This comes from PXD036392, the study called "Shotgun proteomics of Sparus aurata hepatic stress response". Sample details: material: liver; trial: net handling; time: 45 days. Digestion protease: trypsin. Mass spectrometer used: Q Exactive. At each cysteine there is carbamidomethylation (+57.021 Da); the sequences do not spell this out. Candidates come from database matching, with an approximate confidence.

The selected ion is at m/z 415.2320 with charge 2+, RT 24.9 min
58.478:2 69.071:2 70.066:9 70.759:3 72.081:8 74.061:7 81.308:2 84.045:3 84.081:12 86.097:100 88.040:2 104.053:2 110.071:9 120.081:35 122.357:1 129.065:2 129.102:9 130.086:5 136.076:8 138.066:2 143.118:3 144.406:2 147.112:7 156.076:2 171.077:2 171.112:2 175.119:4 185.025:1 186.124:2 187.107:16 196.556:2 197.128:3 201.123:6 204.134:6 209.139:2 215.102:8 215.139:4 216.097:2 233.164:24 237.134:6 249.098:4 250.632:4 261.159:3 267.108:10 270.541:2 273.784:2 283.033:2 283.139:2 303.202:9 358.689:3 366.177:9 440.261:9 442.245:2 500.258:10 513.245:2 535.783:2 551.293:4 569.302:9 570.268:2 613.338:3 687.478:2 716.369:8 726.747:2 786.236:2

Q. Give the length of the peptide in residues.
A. A total of 7 residues.

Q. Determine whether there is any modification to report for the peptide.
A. No, there is none to report.

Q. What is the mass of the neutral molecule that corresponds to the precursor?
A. Taking the proton mass 1.00728 off the m/z and then multiplying by 2 gives 828.449 Da.

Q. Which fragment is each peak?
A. V immonium 72.081 | E-H2O immonium 84.045 | K-NH3 immonium 84.081 | L/I immonium 86.097 | H immonium 110.071 | F immonium 120.081 | y1-H2O 129.102 | y1-NH3 130.086 | y1 147.112 | y2-H2O 186.124 | y2-NH3 187.107 | y2 204.134 | internal HV-CO 209.139 | a2 233.164 | internal HV 237.134 | internal EH-H2O 249.098 | b2 261.159 | internal EH 267.108 | y3 303.202 | y6++ 358.689 | internal EHV 366.177 | y4 440.261 | internal FEHV 513.245 | y5-H2O 551.293 | y5 569.302 | y6 716.369

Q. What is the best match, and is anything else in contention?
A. LFEHVGK, 0.99

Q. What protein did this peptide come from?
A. Catalase (CAT, A0A671V6X8), residues 88 to 94.

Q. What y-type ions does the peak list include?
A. y1, y2, y3, y4, y5 and y6.

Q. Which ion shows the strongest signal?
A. The ion L/I immonium accounts for m/z 86.097: the immonium ion of leucine or isoleucine.